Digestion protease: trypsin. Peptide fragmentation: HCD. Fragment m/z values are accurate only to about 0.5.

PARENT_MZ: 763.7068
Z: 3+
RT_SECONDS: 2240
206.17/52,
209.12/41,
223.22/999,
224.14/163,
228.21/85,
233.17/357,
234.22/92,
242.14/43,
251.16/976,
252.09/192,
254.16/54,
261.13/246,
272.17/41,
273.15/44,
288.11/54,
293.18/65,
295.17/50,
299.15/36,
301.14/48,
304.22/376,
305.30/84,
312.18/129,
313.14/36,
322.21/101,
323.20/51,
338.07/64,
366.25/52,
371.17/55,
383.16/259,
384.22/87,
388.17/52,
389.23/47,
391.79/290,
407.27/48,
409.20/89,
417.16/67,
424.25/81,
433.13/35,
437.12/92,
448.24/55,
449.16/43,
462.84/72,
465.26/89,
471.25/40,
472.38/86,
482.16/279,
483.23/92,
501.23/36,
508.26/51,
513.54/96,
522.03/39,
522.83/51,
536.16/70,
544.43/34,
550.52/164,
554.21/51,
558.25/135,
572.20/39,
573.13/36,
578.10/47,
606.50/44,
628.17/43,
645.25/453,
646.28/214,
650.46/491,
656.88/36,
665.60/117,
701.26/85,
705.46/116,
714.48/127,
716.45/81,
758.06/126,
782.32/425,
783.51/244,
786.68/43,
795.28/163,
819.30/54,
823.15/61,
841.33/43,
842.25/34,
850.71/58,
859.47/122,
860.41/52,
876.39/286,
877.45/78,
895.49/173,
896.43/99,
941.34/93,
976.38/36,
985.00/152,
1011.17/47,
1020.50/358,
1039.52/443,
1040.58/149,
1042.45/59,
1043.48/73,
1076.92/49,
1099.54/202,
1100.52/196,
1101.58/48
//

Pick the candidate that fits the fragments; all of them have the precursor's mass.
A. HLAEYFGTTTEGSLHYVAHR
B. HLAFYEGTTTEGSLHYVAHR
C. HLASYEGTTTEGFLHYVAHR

Choose C, HLASYEGTTTEGFLHYVAHR. How many b and y ions does each candidate match? 17 for A, 17 for B and 26 for C.

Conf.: very high, 99%
Explained peaks:
a2: 223.22
b2-18: 233.17
b2: 251.16
b3-18: 304.22
y2: 312.18
b3: 322.21
y3: 383.16
y3 13C: 384.22
y6^2: 391.79
b4: 409.20
y4-17: 465.26
y4: 482.16
y4 13C: 483.23
b5-18: 554.21
b5: 572.20
y5: 645.25
y5 13C: 646.28
y11^2: 665.60
b6: 701.26
y6: 782.32
y6 13C: 783.51
y14^2: 795.28
b8-18: 841.33
y15^2 or b8: 859.47
y7: 895.49
y7 13C: 896.43
y16^2: 941.34
y8: 1042.45
b10-18: 1043.48
y9: 1099.54